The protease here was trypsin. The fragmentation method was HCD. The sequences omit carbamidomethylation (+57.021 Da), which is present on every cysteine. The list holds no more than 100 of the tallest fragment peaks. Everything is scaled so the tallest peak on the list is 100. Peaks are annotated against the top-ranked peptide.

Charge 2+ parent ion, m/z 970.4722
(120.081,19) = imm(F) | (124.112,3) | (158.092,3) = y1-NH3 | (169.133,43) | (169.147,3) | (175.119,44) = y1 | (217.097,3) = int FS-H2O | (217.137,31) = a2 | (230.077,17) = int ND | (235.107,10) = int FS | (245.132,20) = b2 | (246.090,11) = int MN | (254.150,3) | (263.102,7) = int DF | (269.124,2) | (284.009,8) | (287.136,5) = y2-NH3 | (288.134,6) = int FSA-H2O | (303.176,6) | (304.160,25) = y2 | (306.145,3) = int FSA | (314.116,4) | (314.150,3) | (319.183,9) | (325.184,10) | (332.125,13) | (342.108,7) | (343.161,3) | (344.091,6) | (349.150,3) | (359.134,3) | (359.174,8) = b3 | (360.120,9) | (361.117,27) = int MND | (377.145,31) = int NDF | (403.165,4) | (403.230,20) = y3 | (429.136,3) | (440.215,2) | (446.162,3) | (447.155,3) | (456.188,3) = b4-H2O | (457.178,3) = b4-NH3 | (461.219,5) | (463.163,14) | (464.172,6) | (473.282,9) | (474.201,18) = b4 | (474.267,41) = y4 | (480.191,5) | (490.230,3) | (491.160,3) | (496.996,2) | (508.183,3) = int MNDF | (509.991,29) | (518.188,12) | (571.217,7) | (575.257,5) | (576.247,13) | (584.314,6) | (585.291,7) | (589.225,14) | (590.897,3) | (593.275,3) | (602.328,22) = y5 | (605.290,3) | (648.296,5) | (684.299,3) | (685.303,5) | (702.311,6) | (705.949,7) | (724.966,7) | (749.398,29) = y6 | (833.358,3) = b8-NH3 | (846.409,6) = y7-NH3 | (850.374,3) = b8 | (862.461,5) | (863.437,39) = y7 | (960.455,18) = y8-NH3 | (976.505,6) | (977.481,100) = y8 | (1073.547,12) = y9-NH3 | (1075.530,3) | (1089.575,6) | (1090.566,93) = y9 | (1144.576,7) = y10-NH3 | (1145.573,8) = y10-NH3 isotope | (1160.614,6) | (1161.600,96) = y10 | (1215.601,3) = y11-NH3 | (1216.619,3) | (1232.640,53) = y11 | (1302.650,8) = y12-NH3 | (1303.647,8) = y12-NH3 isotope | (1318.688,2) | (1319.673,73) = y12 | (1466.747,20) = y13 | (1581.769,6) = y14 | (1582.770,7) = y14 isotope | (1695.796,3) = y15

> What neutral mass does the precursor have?
Using (m/z − 1.00728) × 2, the mass is 1938.930 Da.

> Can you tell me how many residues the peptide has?
Residue count: 17.

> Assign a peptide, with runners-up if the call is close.
  LMNDFSAALNNFQAVQ(+0.98)R | very strong

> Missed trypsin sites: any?
No missed sites.